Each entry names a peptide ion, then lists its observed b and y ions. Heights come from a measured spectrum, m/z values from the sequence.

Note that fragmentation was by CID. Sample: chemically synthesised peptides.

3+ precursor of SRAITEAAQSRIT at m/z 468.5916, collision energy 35
214.634 3 b4++
233.150 4 y2
238.645 3 y4++
244.140 2 b2
265.158 2 b5++
302.674 20 y5++
315.178 10 b3
329.680 14 b6++
338.193 14 y6++
365.198 32 b7++
373.711 9 y7++
389.251 11 y3
400.717 100 b8++
428.262 12 b4
438.233 24 y8++
476.283 58 y4
488.757 2 y9++
508.262 17 b10++
529.309 4 b5
545.299 3 y10++
580.817 2 y11++
586.313 36 b11++
604.341 43 y5
642.855 76 b12++
658.352 12 b6
675.378 9 y6
729.389 20 b7
746.416 2 y7
800.426 10 b8

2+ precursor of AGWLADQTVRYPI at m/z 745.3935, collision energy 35
315.145 7 b3
428.229 8 b4
499.266 11 b5
531.783 2 y9++
548.319 100 y4
549.788 35 b10++
588.325 2 y10++
614.293 11 b6
631.320 3 b11++
647.388 14 y5
679.846 2 b12++
681.364 13 y11++
709.875 4 y12++
843.400 8 b8
876.494 10 y7
942.468 44 b9
991.521 26 y8
1062.558 26 y9
1175.642 6 y10

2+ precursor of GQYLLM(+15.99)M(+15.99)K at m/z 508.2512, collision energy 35
186.087 28 b2
294.148 7 y2
349.151 31 b3
415.711 34 y6++
441.184 39 y3
462.235 27 b4
479.740 7 y7++
554.268 59 y4
575.319 19 b5
667.352 56 y5
722.354 6 b6
830.415 100 y6
869.390 7 b7

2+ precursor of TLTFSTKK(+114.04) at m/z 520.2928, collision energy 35
215.139 28 b2
261.156 8 y1
316.187 13 b3
389.251 5 y2
413.227 26 y6++
463.255 20 b4
469.769 3 y7++
490.298 14 y3
550.287 2 b5
577.330 41 y4
651.335 2 b6
724.399 37 y5
779.430 5 b7
825.446 100 y6

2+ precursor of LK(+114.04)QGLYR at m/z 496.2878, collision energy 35
175.119 4 y1
271.158 25 b4++
338.182 14 y2
356.229 18 b2
439.746 31 y6++
451.266 4 y3
484.288 13 b3
508.288 30 y4
541.309 2 b4
636.346 100 y5
654.393 5 b5
817.457 5 b6
878.484 3 y6

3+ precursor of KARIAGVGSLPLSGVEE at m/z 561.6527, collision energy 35
277.103 13 y2
348.729 1 b7++
376.171 1 y3
420.756 2 b9++
433.193 3 y4
477.298 16 b10++
520.225 7 y5
525.825 3 b11++
540.362 2 b5
582.367 13 b12++
597.383 2 b6
625.883 8 b13++
654.393 16 b14++
703.928 100 b15++
730.362 8 y7
768.449 89 b16++
777.928 4 y16++

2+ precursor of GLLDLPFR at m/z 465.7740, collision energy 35
171.113 23 b2
175.119 2 y1
284.197 30 b3
322.187 3 y2
324.179 1 y5++
380.721 76 y6++
399.224 26 b4
419.240 100 y3
437.263 2 y7++
512.308 64 b5
532.324 38 y4
609.361 2 b6
647.351 98 y5
756.429 2 b7
760.435 66 y6

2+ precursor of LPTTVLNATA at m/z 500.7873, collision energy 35
191.103 32 y2
262.140 16 y3
312.192 11 b3
376.183 53 y4
413.239 11 b4
489.267 79 y5
512.308 42 b5
588.335 11 y6
625.392 100 b6
739.435 32 b7
810.472 79 b8
911.520 63 b9

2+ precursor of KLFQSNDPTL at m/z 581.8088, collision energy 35
233.150 11 y2
242.186 6 b2
330.202 53 y3
389.255 21 b3
417.211 1 b7++
445.229 20 y4
465.738 9 b8++
516.261 79 b9++
517.313 37 b4
559.272 13 y5
604.345 7 b5
646.304 40 y6
718.388 23 b6
774.363 20 y7
833.415 100 b7
921.431 13 y8
930.468 10 b8
1031.516 21 b9

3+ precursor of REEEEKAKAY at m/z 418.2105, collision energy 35
182.081 24 y1
253.118 5 y2
286.151 19 b2
290.676 10 y5++
337.143 10 b5++
355.198 48 y6++
401.190 19 b6++
436.709 5 b7++
452.250 33 y4
500.757 19 b8++
536.275 33 b9++
544.236 100 b4
580.345 10 y5
673.279 24 b5

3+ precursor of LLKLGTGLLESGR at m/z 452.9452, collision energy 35
175.119 8 y1
224.611 6 y4++
227.175 10 b2
232.140 26 y2
234.681 1 b4++
263.192 1 b5++
281.153 66 y5++
313.715 2 b6++
319.172 100 y3
337.695 7 y6++
342.226 5 b7++
355.270 14 b3
366.206 8 y7++
398.768 62 b8++
416.730 9 y8++
445.241 9 y9++
448.215 62 y4
468.354 16 b4
501.783 9 y10++
519.832 60 b10++
525.376 6 b5
561.299 81 y5
563.348 34 b11++
565.830 16 y11++
591.858 3 b12++
622.372 13 y12++
626.424 7 b6
674.383 3 y6
683.445 33 b7
731.405 2 y7
796.529 60 b8
909.613 8 b9